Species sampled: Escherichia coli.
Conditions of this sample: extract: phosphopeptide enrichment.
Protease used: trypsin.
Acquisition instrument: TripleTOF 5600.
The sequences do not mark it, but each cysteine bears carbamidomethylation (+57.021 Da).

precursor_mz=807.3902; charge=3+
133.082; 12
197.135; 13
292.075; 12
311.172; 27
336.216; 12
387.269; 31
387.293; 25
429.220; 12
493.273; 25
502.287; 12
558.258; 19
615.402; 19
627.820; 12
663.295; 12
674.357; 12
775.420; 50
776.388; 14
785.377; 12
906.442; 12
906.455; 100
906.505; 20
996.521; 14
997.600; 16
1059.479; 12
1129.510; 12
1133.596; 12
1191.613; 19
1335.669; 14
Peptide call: EMPVNSIWEGSGNIMCLDVLR [toss-up]
Observed mass: 2419.149 Da
Assignments:
133.082; 12 ?
197.135; 13 ?
292.075; 12 ?
311.172; 27 PVN internal
336.216; 12 ?
387.269; 31 y3
387.293; 25 ?
429.220; 12 ?
493.273; 25 ?
502.287; 12 ?
558.258; 19 ?
615.402; 19 ?
627.820; 12 ?
663.295; 12 ?
674.357; 12 ?
775.420; 50 y6
776.388; 14 ?
785.377; 12 ?
906.442; 12 ?
906.455; 100 y7
906.505; 20 ?
996.521; 14 ?
997.600; 16 ?
1059.479; 12 ?
1129.510; 12 ?
1133.596; 12 y9
1191.613; 19 ?
1335.669; 14 ?